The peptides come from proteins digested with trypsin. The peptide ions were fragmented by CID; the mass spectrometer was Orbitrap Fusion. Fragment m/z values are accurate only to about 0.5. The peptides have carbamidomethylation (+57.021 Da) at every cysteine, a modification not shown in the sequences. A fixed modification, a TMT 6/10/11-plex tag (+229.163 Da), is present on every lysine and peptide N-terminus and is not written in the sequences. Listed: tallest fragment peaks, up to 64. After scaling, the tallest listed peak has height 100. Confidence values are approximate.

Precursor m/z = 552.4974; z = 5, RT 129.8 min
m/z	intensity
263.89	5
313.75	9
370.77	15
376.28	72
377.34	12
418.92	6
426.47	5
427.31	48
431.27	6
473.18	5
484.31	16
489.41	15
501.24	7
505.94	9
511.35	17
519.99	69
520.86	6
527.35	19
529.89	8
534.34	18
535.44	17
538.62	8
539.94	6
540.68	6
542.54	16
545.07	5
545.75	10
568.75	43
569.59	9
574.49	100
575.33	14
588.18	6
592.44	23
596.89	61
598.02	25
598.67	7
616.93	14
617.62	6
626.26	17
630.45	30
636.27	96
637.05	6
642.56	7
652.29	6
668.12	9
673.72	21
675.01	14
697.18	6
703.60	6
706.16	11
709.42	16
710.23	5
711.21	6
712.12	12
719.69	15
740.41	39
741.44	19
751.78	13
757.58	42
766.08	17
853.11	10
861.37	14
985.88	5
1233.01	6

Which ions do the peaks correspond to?
y1 +K: 376.28
y2 +L: 489.41
y6++: 501.24
y7++ +G: 529.89
y13++: 861.37
y13+++: 574.49
y15+++ +NA: 636.27
y16+++ +L: 673.72
b3 +APE: 527.35
b4++ +V: 313.75
b5 +N: 740.41
b5++: 370.77
b6++ +L: 427.31
b7++ +N: 484.31
b8++ +A: 519.99
b10-H2O++: 616.93
b4 or b10++: 626.26
y1 isotope: 377.34
b5 isotope: 741.44

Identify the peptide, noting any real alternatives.
APEVNLNAPDVDVHGPDWNLK
Confidence: 0.99

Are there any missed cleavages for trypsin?
Count: 0.

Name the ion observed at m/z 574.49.
The ion y13+++ accounts for m/z 574.49: the last 13 residues (PDVDVHGPDWNLK), charge 3+.

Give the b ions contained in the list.
b3, b4, b5, b6, b7 and b8.